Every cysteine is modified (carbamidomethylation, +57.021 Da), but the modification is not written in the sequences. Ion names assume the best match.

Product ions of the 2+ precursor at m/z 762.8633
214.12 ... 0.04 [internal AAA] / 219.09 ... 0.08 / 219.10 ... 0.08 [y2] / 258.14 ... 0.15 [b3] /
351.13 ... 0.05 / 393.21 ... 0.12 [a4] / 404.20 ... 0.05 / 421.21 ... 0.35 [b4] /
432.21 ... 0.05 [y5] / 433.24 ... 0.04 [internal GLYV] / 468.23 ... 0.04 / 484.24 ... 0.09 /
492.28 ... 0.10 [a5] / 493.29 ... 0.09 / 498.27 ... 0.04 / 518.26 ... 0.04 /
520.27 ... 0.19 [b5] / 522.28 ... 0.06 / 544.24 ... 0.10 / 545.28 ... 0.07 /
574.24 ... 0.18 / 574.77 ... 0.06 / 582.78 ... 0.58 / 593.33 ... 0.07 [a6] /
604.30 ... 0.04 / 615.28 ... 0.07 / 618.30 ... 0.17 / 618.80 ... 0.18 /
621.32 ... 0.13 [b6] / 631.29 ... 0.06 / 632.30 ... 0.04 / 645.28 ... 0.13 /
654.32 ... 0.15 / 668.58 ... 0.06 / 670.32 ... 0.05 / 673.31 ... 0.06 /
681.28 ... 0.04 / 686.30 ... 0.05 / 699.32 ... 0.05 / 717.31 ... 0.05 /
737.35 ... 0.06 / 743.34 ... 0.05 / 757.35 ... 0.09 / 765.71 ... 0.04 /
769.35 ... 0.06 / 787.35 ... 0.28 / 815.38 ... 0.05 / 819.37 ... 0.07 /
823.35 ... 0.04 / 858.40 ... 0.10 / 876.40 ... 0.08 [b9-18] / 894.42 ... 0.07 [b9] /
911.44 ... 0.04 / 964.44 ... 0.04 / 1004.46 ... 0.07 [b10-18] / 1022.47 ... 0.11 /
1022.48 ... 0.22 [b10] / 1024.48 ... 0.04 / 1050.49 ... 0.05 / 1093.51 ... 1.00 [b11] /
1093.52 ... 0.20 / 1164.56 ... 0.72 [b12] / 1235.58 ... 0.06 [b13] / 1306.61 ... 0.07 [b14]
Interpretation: SGLYVTSDAQAAAAAE
Reliability: almost certain, 99%
Mods: none
Molecular formula: C64H101N17O26
Theoretical neutral mass: 1523.7104 Da
Mass error: +1.1 ppm
Explained intensity: 47%
Bonds covered: 10 of 15
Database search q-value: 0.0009
Precursor neutral mass: 1523.712 Da
Residues whose order the peaks leave open: S1-L3, S7-A9, A15-E16

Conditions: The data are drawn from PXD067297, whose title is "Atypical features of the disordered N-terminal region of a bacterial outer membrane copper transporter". The material is from Caulobacter vibrioides NA1000. Experimental condition: strain: NA1000; medium: PYE. The protease here was trypsin. The measurements were made on timsTOF Pro.